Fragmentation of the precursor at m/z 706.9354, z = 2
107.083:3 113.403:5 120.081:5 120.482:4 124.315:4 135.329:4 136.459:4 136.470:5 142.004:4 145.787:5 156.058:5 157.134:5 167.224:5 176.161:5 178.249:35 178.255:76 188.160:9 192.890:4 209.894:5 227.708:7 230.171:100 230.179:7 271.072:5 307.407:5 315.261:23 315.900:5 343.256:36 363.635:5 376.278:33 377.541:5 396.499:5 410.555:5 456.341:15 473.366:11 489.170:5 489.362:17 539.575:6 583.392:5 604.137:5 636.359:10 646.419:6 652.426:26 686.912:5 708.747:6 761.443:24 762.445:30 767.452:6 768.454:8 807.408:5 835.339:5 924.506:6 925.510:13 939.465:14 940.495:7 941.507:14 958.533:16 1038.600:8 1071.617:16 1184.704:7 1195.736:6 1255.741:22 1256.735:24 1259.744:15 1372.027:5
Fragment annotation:
y1 376.278
y2 489.362
y3 652.426
y4 767.452
b1 343.256
b2 456.341
b3 646.419
b4 761.443
b5 924.506
y5-17 940.495
a1 315.261
cleaved tag 230.171
Top candidate: [TMT6plex]-IIW[Trp->Kynurenin]DYIK[TMT6plex]
Confidence: good
Lower-ranked matches: nothing close
Modifications: a TMT 6/10/11-plex tag on the N-terminus, oxidation to kynurenine on W3 and a TMT 6/10/11-plex tag on K7
Calculated mass: 1411.8481 Da
Precursor mass error: +5.8 ppm
Bonds covered: 6 of 6
From protein: Isocitrate dehydrogenase [NADP] (Dhaf_1523, B8FP50)
Species: Desulfitobacterium hafniense
Precursor neutral mass: 1411.856 Da
Order not fixed by the main ion series: none

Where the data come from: This sample is of Desulfitobacterium hafniense DCB-2 origin. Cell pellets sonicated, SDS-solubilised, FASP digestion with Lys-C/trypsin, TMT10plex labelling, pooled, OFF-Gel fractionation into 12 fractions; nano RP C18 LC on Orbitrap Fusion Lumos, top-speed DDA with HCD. Recorded for this sample: strain: DCB-2; material: cells; extract: OFF-Gel peptide fraction; fraction: 04. Peptides were generated by digestion with trypsin. Run on Orbitrap Fusion Lumos, fragmented with HCD.